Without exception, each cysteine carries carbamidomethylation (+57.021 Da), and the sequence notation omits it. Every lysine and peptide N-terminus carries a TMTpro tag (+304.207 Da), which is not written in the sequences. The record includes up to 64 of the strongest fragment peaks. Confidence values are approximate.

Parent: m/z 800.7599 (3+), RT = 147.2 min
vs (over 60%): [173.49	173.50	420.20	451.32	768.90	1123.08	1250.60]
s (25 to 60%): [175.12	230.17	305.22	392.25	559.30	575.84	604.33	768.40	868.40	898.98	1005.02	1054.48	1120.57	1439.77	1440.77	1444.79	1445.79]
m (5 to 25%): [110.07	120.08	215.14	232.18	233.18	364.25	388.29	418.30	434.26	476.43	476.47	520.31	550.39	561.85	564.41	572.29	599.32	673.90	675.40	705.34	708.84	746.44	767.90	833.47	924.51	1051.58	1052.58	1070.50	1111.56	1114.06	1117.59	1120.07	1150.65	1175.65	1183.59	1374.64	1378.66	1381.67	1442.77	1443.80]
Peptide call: SPDNKPVWYGLDMNR
Confidence: 99%
Calculated mass: 2399.2553 Da; Backbone bonds with an ion: 8 of 14; Taxon: Mus musculus; Measured neutral mass: 2399.258 Da
What each peak is: y(1)+ = 175.12 | whole tag = 305.22 | a(1)+ = 364.25 | b(1)+ = 392.25 | y(3)+ = 420.20 | b(5)++ = 575.84 | b(3)+ = 604.33 | b(7)++ = 673.90 | y(6)+ = 705.34 | y(7)+ = 868.40 | y(12)++ = 898.98 | y(14)++ = 1005.02 | y(8)+ = 1054.48 | y(10)+ = 1250.60

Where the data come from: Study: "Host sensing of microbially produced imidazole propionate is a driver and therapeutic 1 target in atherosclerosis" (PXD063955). The specimen is from Mus musculus. Digestion enzyme: trypsin. Instrument: Orbitrap Fusion (fragmentation by HCD).